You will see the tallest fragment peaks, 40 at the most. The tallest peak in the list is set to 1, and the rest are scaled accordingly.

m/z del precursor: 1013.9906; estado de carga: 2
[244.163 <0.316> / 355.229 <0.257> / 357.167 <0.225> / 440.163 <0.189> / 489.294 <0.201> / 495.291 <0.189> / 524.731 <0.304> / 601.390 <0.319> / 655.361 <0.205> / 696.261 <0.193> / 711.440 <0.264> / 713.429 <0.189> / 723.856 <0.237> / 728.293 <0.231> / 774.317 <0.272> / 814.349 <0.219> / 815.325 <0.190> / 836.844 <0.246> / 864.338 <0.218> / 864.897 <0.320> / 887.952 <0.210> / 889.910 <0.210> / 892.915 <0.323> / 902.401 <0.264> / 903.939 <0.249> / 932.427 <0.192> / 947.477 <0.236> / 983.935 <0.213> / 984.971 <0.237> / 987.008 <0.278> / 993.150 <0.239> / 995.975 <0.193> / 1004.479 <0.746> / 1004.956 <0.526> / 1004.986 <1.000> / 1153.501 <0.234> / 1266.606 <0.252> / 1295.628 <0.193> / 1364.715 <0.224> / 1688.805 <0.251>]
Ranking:
1) ILQAN(+0.98)GYIAEYESINDGR [45%]
2) something else [55%]
Assignments:
m/z 1153.501: y10
m/z 1266.606: y11
m/z 355.229: b3
m/z 1004.986: p-18^2+

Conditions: organism=Candidatus Lokiarchaeum ossiferum. Sample conditions: material: formaldehyde-crosslinked cell lysate; treatment: anti-Lokiactin antibody pull-down; extract: immunoprecipitation, on-bead digest. The peptides result from digestion with trypsin. MS instrument: timsTOF HT.